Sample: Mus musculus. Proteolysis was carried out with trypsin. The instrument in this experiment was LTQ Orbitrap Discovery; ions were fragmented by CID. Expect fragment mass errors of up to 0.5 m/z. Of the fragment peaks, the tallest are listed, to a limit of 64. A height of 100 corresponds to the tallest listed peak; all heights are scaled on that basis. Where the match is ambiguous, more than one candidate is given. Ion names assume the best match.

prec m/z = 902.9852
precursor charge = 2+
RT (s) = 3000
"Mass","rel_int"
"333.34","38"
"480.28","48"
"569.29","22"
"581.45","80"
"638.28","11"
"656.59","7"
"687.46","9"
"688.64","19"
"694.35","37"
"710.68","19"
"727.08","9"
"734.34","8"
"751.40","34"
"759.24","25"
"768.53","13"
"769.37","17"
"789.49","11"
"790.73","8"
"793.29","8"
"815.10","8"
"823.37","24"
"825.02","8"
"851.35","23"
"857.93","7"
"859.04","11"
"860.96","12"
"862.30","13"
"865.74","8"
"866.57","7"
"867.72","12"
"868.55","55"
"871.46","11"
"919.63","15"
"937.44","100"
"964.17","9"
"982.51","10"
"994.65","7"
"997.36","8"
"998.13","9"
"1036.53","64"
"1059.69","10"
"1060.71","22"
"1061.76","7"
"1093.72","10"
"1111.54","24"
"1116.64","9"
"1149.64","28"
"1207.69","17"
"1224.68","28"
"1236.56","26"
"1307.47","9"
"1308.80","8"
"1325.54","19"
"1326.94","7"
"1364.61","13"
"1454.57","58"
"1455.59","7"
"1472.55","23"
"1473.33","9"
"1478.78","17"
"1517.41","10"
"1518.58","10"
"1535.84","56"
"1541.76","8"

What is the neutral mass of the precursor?
1803.956 Da, found by subtracting 1.00728 from the m/z and multiplying the difference by 2.

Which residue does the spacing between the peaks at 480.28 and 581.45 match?
The spacing comes out at 101.17. That corresponds to threonine (T), residue mass 101.05.

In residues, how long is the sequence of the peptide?
A total of 16 residues.

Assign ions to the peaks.
333.34 -> y3 | 480.28 -> y4 | 581.45 -> y5 | 694.35 -> y6 | 823.37 -> y7 | 937.44 -> y8 | 1036.53 -> y9 | 1149.64 -> y10 | 1236.56 -> y11 | 1364.61 -> y12 | 1478.78 -> y13 | 1535.84 -> y14 | 768.53 -> y14(2+) | 825.02 -> y15(2+) | 569.29 -> b5 | 769.37 -> b7 | 868.55 -> b8 | 982.51 -> b9 | 1111.54 -> b10 | 1224.68 -> b11 | 638.28 -> b6-18 | 751.40 -> b7-18 | 851.35 -> b8-17 | 1207.69 -> b11-17 | 1308.80 -> b12-17 | 1541.76 -> b14-18

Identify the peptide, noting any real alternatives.
(cam)-VIGNQSLVNELTFSAR - highly likely, 90%